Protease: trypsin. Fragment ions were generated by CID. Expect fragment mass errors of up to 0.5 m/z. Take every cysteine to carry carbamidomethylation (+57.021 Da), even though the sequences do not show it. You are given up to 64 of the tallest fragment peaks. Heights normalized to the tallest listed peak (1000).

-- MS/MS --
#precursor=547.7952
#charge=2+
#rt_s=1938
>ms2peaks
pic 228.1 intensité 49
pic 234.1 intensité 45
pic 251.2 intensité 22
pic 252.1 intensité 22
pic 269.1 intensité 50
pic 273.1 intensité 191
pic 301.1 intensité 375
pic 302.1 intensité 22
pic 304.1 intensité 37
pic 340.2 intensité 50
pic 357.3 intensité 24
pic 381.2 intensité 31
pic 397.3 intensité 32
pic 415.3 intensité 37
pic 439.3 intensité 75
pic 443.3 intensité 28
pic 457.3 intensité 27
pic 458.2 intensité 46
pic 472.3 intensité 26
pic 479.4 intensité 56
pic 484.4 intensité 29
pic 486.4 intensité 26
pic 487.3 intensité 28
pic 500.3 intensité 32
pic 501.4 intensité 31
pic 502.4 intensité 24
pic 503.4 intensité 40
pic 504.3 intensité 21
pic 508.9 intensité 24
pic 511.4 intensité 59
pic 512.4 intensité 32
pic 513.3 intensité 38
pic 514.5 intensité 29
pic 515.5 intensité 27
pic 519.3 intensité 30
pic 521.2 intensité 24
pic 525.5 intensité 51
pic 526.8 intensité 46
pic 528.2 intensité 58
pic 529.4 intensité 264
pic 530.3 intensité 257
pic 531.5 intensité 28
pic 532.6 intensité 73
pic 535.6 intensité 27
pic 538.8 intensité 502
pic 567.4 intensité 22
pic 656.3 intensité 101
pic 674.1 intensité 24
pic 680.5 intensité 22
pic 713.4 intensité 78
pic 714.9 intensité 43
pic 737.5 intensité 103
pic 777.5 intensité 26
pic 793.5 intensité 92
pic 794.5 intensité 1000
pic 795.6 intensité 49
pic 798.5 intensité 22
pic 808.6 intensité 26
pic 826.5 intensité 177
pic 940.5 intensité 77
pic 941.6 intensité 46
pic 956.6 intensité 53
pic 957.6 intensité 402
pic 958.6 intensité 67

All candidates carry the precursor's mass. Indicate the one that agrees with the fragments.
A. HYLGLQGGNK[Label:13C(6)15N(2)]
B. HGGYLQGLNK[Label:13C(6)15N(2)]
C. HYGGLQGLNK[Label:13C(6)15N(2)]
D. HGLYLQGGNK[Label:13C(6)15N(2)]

Choice C (HYGGLQGLNK[Label:13C(6)15N(2)]).

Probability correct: 0.99
Ion assignments: y2 269.1 | y4 439.3 | y5 567.4 | y6 680.5 | y7 737.5 | y8 794.5 | y9 957.6 | b2 301.1 | b4 415.3 | b5 528.2 | b6 656.3 | b7 713.4 | b8 826.5 | y2-H2O 251.2 | b3-H2O 340.2 | b4-H2O 397.3 | a2 273.1 | precursor-H2O 2+ 538.8 | y8 isotope 795.6 | y9 isotope 958.6